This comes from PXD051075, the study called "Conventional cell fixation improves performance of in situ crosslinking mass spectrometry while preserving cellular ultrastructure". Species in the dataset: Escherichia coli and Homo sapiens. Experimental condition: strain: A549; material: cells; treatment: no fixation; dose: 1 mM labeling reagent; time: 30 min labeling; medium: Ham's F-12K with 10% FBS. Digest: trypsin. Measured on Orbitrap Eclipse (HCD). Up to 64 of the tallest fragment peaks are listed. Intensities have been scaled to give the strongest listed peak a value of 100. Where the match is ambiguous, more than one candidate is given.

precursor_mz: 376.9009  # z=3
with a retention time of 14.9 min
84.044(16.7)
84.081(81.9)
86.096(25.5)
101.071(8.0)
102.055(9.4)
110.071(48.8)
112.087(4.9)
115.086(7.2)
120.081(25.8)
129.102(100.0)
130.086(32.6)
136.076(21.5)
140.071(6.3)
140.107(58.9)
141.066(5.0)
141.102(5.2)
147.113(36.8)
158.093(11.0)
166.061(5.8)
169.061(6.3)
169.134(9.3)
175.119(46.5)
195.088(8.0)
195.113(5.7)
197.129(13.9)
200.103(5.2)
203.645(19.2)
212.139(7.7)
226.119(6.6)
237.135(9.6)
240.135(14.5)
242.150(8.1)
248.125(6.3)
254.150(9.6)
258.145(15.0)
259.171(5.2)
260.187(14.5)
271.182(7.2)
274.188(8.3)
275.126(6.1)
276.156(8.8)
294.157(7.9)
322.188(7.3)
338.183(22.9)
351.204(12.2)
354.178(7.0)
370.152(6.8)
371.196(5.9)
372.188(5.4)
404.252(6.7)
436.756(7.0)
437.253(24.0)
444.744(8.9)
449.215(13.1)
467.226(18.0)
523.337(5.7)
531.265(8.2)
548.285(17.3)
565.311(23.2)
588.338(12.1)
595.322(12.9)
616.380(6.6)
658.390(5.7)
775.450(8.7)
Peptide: KKPPIQYVR, probability 0.99
Formula: C53H89N15O12 | Intensity explained: 40% | Bond coverage: 6 of 8 | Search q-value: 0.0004 | Protein: E3 ubiquitin-protein ligase ZFP91 (ZFP91, Q96JP5) | Protein positions: 304-312 | Neutral mass: 1127.681 Da
Assigned peaks: [(84.04, "imm. Q-NH3"), (84.08, "imm. K-NH3"), (86.10, "imm. L/I"), (101.07, "imm. Q"), (112.09, "imm. R-NH3"), (129.10, "b2 2+"), (136.08, "imm. Y"), (158.09, "y1-NH3"), (175.12, "y1"), (274.19, "y2"), (436.76, "y7 2+"), (437.25, "y3"), (548.29, "y4-NH3"), (565.31, "y4"), (775.45, "y6")]